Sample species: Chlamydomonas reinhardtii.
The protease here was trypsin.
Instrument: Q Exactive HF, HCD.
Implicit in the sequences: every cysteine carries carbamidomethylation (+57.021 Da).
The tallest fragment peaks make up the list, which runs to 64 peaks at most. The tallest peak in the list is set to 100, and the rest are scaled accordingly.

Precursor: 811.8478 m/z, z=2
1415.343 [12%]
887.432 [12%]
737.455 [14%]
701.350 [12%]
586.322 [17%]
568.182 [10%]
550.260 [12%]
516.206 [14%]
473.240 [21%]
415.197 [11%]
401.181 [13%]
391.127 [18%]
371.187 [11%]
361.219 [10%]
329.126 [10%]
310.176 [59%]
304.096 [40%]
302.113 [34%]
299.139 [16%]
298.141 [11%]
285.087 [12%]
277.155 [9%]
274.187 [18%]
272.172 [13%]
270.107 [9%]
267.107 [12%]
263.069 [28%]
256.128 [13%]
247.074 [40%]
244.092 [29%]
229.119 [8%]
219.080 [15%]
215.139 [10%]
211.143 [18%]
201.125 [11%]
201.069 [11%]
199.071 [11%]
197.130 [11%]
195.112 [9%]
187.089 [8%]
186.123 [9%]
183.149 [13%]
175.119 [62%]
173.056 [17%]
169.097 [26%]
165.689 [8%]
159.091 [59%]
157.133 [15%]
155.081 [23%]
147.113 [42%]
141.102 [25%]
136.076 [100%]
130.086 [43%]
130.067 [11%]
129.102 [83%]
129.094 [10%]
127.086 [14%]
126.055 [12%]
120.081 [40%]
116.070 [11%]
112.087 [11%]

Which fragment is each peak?
147.113 -> y1+ +K, 310.176 -> y2+ +Y, 473.240 -> y3+ +Y, 586.322 -> y4+ +L, 701.350 -> y5+ +D, 887.432 -> y6+ +W, 247.074 -> b2+ +MD, 304.096 -> b3+ +G, 129.102 -> y1-H2O+, 130.086 -> y1-NH3+, 219.080 -> a2+, 244.092 -> internal DGA, 391.127 -> internal DGAM(ox), 401.181 -> internal DVW, 415.197 -> internal WDL, 516.206 -> internal DVWD, 136.076 -> Imm-Y, 159.091 -> Imm-W

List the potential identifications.
MDGAM(ox)DVWDLYYK
Probability correct: 85%
Could also be: M(ox)DGAMDVWDLYYK, probability 10%
These differ only in where the modification sits.

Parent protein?
Dynein, 70 kDa intermediate chain, flagellar outer arm (ODA6, P27766), residues 427 to 439 (other genes whose proteins hold it: 1).

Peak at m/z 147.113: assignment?
m/z 147.113 is assigned as y1+, that is, the last residue (K), charge 1+.

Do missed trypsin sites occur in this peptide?
No, none.